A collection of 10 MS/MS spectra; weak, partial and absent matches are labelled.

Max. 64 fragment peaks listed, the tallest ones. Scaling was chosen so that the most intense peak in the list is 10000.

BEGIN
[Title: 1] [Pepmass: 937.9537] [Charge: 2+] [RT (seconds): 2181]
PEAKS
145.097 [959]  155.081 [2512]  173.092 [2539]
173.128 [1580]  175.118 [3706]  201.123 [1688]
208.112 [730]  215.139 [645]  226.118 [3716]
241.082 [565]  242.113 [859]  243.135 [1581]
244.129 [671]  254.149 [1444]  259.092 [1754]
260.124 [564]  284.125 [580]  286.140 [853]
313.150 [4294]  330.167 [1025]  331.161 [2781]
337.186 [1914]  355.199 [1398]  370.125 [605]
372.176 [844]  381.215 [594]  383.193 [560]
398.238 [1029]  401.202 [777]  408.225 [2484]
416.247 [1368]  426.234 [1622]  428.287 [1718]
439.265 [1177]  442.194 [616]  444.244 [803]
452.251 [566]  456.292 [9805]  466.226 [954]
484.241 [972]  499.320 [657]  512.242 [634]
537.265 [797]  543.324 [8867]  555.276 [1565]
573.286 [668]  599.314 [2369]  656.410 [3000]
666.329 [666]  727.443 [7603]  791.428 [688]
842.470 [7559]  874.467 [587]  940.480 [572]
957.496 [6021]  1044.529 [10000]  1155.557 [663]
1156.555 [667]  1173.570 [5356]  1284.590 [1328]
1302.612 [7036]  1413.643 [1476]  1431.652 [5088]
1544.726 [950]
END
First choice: ATASLEEESN[+0.9840]DALSPAIR
Est. probability: 99%
PTMs: deamidation on N10
Elemental formula: C77H127N21O33
Matched intensity: 82%
Assignments:
145.10,a2
155.08,b2-H2O
173.09,b2
173.13,internal SL-CO
175.12,y1
201.12,internal SL
215.14,internal LE-CO
226.12,b3-H2O
241.08,internal EE-H2O
242.11,internal TAS-H2O
243.14,internal LE
244.13,b3
259.09,internal EE
260.12,internal TAS
313.15,b4-H2O
330.17,internal SLE
331.16,b4
372.18,internal LEE
401.20,internal ASLE
416.25,a5
426.23,b5-H2O
439.27,y4-NH3
444.24,b5
456.29,y4
543.32,y5
555.28,b6-H2O
573.29,b6
656.41,y6
727.44,y7
842.47,y8
957.50,y9
1044.53,y10
1155.56,y11-H2O
1156.56,y11-NH3
1173.57,y11
1302.61,y12
1413.64,y13-H2O
1431.65,y13
1544.73,y14

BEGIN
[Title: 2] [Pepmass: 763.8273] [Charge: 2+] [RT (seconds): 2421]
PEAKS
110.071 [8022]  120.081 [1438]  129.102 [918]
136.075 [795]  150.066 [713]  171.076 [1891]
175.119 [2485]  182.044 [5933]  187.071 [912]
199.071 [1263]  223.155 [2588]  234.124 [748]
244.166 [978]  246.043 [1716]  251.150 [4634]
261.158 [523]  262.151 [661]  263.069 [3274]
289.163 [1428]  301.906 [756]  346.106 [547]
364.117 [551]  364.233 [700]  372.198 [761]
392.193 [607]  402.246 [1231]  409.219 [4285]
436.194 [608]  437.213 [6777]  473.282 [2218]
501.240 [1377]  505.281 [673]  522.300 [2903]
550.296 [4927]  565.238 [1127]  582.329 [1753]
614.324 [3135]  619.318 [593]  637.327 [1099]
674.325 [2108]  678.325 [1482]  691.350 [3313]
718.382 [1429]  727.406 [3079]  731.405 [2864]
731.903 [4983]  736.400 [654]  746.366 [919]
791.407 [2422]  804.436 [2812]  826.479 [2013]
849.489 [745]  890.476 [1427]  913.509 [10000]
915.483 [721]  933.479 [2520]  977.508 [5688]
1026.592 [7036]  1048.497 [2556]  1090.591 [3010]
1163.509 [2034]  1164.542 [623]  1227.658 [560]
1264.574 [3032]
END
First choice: DM[+15.9949]TDDEIW[+31.9898]ALNR
Est. probability: 90%
PTMs: oxidation on M2 and dioxidation on W8
Elemental formula: C62H95N17O26S
Matched intensity: 20%
Assignments:
175.12,y1
199.07,b2-CH4SO
263.07,b2
289.16,y2
346.11,b3-H2O
364.12,b3
402.25,y3
473.28,y4
674.33,y5-NH3
691.35,y5
804.44,y6
933.48,y7
1048.50,y8
1264.57,y10

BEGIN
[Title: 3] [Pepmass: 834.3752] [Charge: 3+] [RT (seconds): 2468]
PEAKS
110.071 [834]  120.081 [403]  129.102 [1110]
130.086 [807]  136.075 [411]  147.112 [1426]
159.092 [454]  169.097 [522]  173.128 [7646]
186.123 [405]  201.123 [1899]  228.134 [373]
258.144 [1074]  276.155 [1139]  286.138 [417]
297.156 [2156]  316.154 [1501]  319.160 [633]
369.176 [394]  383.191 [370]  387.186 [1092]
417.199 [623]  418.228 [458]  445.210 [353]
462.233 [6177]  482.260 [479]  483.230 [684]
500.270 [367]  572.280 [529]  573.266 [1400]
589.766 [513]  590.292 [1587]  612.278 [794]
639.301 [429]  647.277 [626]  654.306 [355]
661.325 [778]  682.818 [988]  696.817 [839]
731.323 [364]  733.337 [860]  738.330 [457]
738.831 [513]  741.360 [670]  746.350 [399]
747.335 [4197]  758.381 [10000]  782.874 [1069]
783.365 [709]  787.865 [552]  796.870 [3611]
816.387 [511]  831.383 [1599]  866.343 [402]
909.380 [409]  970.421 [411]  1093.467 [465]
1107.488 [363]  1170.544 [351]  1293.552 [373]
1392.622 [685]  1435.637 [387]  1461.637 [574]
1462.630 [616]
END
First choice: TVDALQFHEEHGEVC[+47.9847]PAQWEK
Est. probability: 90%
PTMs: trioxidation on C15
Elemental formula: C108H157N29O38S
Matched intensity: 77%
Assignments:
110.07,immonium H
120.08,immonium F
129.10,y1-H2O
130.09,y1-NH3
147.11,y1
159.09,immonium W
169.10,internal PA
173.13,a2
201.12,b2
258.14,y2-H2O
276.16,y2
286.14,internal VDA
297.16,internal PAQ
369.18,b4-H2O
387.19,b4
445.21,y3-NH3
462.23,y3
482.26,b5-H2O
483.23,internal PAQW
500.27,b5
572.28,y4-H2O
573.27,y4-NH3
590.29,y4
612.28,internal PAQWE
654.31,b11++
661.33,y5
682.82,b12++
738.33,b13-H2O++
738.83,b13-H2O++ iso1
741.36,y6-NH3
747.34,b13++
758.38,y6
787.87,b14-H2O++
796.87,b14++
909.38,y7
1170.54,b10

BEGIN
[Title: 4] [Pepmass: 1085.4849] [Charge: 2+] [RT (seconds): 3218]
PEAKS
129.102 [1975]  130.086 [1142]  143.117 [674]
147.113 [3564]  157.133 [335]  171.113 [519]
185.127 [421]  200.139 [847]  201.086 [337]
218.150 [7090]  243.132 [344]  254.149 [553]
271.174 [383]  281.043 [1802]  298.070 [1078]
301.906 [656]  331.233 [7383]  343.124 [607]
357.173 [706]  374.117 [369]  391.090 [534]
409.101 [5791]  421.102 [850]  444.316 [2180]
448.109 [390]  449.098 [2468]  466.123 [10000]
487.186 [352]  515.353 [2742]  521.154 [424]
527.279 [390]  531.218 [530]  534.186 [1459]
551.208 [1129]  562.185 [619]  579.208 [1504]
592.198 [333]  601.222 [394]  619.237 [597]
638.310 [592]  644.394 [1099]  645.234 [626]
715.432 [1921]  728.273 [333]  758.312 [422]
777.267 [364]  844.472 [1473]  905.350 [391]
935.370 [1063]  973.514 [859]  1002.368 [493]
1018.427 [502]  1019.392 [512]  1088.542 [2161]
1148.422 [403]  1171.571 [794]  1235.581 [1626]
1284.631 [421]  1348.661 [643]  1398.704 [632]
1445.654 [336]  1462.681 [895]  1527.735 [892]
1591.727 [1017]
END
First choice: C[+47.9847]EQGIENLM[+15.9949]DEEAEAIIAK
Est. probability: 90%
PTMs: trioxidation on C1 and oxidation on M9
Elemental formula: C87H144N22O38S2
Matched intensity: 81%
Assignments:
129.10,y1-H2O
130.09,y1-NH3
143.12,internal GI-CO
147.11,y1
157.13,internal AI-CO
171.11,internal GI
185.13,internal AI
200.14,y2-H2O
201.09,internal EA
218.15,y2
243.13,internal IE
281.04,b2
331.23,y3
357.17,internal IEN
374.12,internal DEE
391.09,b3-H2O
409.10,b3
444.32,y4
448.11,b4-H2O
449.10,b4-NH3
466.12,b4
515.35,y5
521.15,internal M[+15.9949]DEE
551.21,a5
562.19,b5-NH3
579.21,b5
644.39,y6
715.43,y7
844.47,y8
935.37,b8
973.51,y9
1088.54,y10
1235.58,y11
1348.66,y12
1398.70,y13-CH4SO
1591.73,y14

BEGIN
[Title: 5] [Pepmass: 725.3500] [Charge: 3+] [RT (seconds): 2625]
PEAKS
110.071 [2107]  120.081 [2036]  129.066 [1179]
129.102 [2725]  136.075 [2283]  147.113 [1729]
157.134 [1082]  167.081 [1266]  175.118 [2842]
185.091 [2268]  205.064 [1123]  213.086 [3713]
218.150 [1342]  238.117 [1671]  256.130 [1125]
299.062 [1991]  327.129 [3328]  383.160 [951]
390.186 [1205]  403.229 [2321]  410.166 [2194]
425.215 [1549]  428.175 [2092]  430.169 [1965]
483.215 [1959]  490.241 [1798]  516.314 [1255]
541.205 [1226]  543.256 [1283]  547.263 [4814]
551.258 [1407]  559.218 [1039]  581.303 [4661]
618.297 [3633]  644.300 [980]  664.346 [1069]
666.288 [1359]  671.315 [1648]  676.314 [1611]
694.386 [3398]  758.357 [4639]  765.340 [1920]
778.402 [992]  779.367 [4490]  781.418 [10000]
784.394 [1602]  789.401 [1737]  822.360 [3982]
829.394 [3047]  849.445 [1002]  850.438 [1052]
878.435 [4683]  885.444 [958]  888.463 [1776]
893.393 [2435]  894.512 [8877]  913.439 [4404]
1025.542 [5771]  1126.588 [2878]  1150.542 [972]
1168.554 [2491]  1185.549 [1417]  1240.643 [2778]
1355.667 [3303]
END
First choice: YEHIQLEPSALAGM[+15.9949]AGPW[+31.9898]R
Est. probability: 90%
PTMs: oxidation on M14 and dioxidation on W18
Elemental formula: C96H144N26O30S
Matched intensity: 33%
Assignments:
110.07,immonium H
136.08,immonium Y
175.12,y1
238.12,internal PSA-H2O
256.13,internal PSA
430.17,b3
490.24,y3
543.26,b4
547.26,y4
618.30,y5
671.32,b5
758.36,y7-CH4SO
765.34,y6
784.39,b6
822.36,y7
829.39,y8-CH4SO
885.44,a7
893.39,y8
913.44,b7
1150.54,b10-H2O
1168.55,b10

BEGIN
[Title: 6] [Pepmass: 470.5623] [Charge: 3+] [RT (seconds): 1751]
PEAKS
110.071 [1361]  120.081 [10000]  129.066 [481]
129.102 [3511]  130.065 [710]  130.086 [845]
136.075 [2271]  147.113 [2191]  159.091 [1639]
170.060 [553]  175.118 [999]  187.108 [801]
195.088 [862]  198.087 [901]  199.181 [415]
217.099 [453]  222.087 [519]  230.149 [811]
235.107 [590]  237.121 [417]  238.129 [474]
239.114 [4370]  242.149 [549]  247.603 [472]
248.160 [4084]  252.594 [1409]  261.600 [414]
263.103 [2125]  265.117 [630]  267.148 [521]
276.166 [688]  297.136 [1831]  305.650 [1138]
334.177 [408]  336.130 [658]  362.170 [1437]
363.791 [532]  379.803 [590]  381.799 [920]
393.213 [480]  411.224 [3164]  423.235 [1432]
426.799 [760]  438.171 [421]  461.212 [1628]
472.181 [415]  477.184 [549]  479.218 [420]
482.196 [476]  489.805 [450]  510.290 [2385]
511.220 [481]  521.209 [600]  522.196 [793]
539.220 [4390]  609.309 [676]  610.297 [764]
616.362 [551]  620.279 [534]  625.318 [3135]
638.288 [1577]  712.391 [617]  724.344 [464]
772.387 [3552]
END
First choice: THN[+0.9840]QGVFDVYTK
Est. probability: 80%
Close rivals: THNQ[+0.9840]GVFDVYTK - 15%
Assignments under the best match:
110.07,immonium H
120.08,immonium F
129.10,y1-H2O
130.09,y1-NH3
136.08,immonium Y
147.11,y1
230.15,y2-H2O
235.11,internal FD-CO
237.12,internal YT-CO
239.11,b2
248.16,y2
261.60,b5-NH3++
263.10,internal FD
265.12,internal YT
336.13,b3-H2O
362.17,internal VFD
393.21,y3-H2O
411.22,y3
438.17,internal HN[+0.9840]QG
482.20,b4
510.29,y4
521.21,b5-H2O
522.20,b5-NH3
539.22,b5
610.30,a6
620.28,b6-H2O
625.32,y5
638.29,b6
772.39,y6

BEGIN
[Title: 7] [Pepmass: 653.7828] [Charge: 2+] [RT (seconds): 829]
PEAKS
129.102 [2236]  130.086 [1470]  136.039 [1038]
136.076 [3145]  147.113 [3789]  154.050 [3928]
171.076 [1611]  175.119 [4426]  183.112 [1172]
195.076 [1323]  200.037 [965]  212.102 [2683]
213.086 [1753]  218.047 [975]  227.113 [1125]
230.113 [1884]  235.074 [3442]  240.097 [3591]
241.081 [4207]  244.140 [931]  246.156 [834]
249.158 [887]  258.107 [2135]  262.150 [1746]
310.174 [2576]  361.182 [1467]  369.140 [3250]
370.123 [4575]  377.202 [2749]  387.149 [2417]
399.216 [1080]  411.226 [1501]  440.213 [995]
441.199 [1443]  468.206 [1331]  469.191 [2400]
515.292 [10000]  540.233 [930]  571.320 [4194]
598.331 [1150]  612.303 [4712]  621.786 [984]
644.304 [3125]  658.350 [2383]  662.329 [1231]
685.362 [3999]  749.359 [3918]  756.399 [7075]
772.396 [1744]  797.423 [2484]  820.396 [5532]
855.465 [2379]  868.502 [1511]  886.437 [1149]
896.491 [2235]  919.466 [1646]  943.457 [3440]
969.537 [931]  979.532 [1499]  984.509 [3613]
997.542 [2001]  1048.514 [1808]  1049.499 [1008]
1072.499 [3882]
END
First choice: SM[+15.9949]EGNNSPLADR
Est. probability: 90%
PTMs: oxidation on M2
Elemental formula: C50H83N17O22S
Matched intensity: 18%
Assignments:
171.08,b2-CH4SO
175.12,y1
235.07,b2
361.18,y3
571.32,y5
621.79,precursor-CH4SO++
658.35,y6
772.40,y7
886.44,y8
943.46,y9
1072.50,y10

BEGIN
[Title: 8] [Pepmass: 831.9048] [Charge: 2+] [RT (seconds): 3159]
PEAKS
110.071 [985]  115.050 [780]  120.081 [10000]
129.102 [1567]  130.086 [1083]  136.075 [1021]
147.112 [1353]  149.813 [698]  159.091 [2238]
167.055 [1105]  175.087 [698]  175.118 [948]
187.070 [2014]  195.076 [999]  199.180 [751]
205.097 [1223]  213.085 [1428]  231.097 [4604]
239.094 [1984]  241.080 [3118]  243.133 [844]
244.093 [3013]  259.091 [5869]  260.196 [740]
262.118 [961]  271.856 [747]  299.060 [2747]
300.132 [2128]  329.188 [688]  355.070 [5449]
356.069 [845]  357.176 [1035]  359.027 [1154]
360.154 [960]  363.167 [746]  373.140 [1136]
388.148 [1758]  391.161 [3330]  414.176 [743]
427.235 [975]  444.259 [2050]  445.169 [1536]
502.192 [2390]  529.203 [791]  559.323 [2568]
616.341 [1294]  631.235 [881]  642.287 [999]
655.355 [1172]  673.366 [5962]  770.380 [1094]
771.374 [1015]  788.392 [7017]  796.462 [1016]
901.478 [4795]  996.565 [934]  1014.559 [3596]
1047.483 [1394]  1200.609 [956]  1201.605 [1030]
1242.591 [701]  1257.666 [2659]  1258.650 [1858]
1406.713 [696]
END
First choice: EEFGGELIDGGPW[+15.9949]LK
Est. probability: 70%
Assignments:
115.05,internal GG
120.08,immonium F
129.10,y1-H2O
130.09,y1-NH3
147.11,y1
159.09,immonium W
187.07,internal GE
205.10,internal FG
231.10,a2
241.08,b2-H2O
243.13,internal EL
244.09,internal GGE
259.09,b2
260.20,y2
262.12,internal FGG
300.13,internal PW[+15.9949]
357.18,internal GGEL
388.15,b3-H2O
391.16,internal EFGG
414.18,internal GGPW[+15.9949]
444.26,y3-H2O
445.17,b4-H2O
502.19,b5-H2O
559.32,y4
616.34,y5
631.24,b6-H2O
673.37,y6
770.38,y7-H2O
771.37,y7-NH3
788.39,y7
901.48,y8
996.57,y9-H2O
1014.56,y9
1200.61,y11
1201.61,y11 iso1

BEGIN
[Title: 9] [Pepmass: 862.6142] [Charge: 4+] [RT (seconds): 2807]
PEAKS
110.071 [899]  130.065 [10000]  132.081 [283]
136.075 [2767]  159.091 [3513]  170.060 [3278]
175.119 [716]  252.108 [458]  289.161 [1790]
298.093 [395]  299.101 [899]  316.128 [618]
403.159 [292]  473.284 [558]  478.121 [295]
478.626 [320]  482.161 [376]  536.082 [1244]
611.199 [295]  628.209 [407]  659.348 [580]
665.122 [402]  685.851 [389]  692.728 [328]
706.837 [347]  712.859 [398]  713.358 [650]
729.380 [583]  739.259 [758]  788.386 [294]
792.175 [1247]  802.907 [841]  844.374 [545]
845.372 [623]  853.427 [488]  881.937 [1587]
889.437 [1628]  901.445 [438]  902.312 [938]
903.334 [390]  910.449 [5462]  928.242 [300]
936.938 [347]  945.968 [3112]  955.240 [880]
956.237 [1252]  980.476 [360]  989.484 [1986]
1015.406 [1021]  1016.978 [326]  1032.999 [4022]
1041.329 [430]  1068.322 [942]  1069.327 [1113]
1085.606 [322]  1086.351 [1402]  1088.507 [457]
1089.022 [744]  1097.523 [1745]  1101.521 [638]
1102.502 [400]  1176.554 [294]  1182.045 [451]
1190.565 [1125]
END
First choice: HNDDEQYIWESSAGGTFSIRPDTEGEQLGR with an iron(III) ion in place of three protons (+52.911 Da); the site is not settled
Est. probability: 90%
Assignments:
110.07,immonium H
136.08,immonium Y
159.09,immonium W
175.12,y1
252.11,b2
316.13,internal WE
403.16,internal WES
473.28,y4
478.12,b7++
478.63,b7++ iso1
482.16,b4
659.35,y6
685.85,y12++
729.38,y13++
788.39,y7
792.18,b6
802.91,y14++
853.43,y15++
881.94,y16++
889.44,y8
901.45,y17-H2O++
910.45,y17++
945.97,y18++
955.24,b7
980.48,y19-H2O++
989.48,y19++
1033.00,y20++
1068.32,b8
1069.33,b8 iso1
1088.51,y21-H2O++
1089.02,y21-NH3++
1097.52,y21++
1101.52,y10
1182.05,y22-NH3++
1190.57,y22++

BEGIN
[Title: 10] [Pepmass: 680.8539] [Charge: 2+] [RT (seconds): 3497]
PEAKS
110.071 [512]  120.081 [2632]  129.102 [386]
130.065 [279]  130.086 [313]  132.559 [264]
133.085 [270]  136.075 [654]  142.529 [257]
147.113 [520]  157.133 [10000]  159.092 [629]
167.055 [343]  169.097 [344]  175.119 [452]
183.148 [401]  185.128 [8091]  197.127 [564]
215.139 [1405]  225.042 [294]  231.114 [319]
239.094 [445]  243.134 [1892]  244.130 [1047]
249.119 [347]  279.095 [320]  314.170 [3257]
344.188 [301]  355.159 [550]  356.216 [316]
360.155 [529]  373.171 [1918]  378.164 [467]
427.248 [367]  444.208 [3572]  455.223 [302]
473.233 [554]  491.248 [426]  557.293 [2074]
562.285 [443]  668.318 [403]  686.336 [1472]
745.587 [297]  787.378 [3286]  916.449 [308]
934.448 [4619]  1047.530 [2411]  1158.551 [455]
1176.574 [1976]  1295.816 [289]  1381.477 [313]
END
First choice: ALELFTEIAED[-18.0106]K
Est. probability: 85%
Close rivals: ALELFTEIAE[-18.0106]DK - 5%
PTMs: dehydration on D11
Elemental formula: C62H97N13O21
Matched intensity: 86%
Assignments under the best match:
120.08,immonium F
129.10,y1-H2O
130.09,y1-NH3
147.11,y1
157.13,a2
185.13,b2
215.14,internal LE-CO
243.13,internal LE
244.13,y2
314.17,b3
355.16,y3-H2O
356.22,internal LEL
360.16,internal FTE-H2O
373.17,y3
378.16,internal FTE
427.25,b4
444.21,y4
491.25,internal ELFT
557.29,y5
668.32,y6-H2O
686.34,y6
787.38,y7
916.45,y8-H2O
934.45,y8
1047.53,y9
1158.55,y10-H2O
1176.57,y10

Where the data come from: Protease for the digest: trypsin. Which instrument and fragmentation? Q Exactive and HCD.